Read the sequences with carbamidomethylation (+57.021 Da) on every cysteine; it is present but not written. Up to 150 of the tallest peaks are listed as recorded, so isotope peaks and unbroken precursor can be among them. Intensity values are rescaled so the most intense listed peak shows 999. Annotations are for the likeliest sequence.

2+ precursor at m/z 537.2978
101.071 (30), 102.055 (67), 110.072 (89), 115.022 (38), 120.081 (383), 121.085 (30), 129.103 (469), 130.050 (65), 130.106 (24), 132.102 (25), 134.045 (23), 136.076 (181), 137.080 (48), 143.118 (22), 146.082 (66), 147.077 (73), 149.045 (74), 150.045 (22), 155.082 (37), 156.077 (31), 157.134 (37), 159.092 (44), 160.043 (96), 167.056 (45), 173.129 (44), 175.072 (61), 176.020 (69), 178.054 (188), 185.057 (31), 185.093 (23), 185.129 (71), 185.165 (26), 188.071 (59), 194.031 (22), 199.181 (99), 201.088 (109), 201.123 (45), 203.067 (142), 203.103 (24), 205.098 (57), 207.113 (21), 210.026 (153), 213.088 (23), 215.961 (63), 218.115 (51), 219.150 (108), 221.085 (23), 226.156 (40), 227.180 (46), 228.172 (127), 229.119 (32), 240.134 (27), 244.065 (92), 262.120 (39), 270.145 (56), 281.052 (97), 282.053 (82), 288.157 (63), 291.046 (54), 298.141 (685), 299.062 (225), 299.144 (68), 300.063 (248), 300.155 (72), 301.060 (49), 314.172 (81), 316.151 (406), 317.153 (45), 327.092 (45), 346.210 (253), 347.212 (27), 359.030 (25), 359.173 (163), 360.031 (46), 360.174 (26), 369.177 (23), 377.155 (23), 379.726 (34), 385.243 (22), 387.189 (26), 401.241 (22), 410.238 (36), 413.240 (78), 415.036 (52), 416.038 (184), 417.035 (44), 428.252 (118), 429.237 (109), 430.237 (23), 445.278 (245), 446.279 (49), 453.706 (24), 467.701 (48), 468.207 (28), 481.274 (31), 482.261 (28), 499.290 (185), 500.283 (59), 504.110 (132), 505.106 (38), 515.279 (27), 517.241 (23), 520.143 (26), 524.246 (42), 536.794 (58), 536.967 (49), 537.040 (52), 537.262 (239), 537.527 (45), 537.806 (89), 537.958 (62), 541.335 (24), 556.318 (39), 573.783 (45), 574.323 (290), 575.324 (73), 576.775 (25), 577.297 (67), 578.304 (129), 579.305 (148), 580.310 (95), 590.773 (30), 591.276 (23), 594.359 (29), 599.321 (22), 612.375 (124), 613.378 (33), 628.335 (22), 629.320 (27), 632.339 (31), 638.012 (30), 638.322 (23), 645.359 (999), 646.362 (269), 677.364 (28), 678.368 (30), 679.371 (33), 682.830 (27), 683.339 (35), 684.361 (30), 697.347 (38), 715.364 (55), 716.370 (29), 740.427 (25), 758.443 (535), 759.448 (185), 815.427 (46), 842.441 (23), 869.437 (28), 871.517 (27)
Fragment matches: immonium Q = 101.071, immonium E = 102.055, y1-NH3 = 130.050, y1 = 147.077, int. IA-CO = 157.134, int. SI-CO = 173.129, a2 = 175.072, b2-H2O = 185.057, int. IA = 185.129, y2-NH3 = 201.088, int. SI = 201.123, b2 = 203.067, y2 = 218.115, int. VK = 228.172, int. EV = 229.119, a3 = 288.157, b3-H2O = 298.141, b3-H2O isotope = 299.144, int. AEV = 300.155, int. IAE = 314.172, b3 = 316.151, b3 isotope = 317.153, y3 = 346.210, y3 isotope = 347.212, y7++ = 379.726, int. SIIA = 385.243, a4 = 401.241, int. IAEV = 413.240, y4-NH3 = 428.252, b4 = 429.237, b4 isotope = 430.237, y4 = 445.278, y4 isotope = 446.279, b5-H2O = 482.261, y5 = 574.323, y5 isotope = 575.324, y6-NH3 = 628.335, b6 = 629.320, y6 = 645.359, y6 isotope = 646.362, y7-H2O = 740.427, y7 = 758.443, y7 isotope = 759.448
Interpretation: DSIIAEVKAQ
Estimated probability: 0.99
Modified residues: none | Formula: C46H80N12O17 | Intensity explained: 45% | Cleavages seen: 8 of 9 | Observed mass: 1072.581 Da | Residues the ladder does not order: D1-S2

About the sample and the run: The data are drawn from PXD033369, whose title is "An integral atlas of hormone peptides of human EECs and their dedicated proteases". The sample analysed here came from Homo sapiens. Sample conditions: genotype: wild type. There was no protease digestion in this experiment. Which instrument? Orbitrap Exploris 480.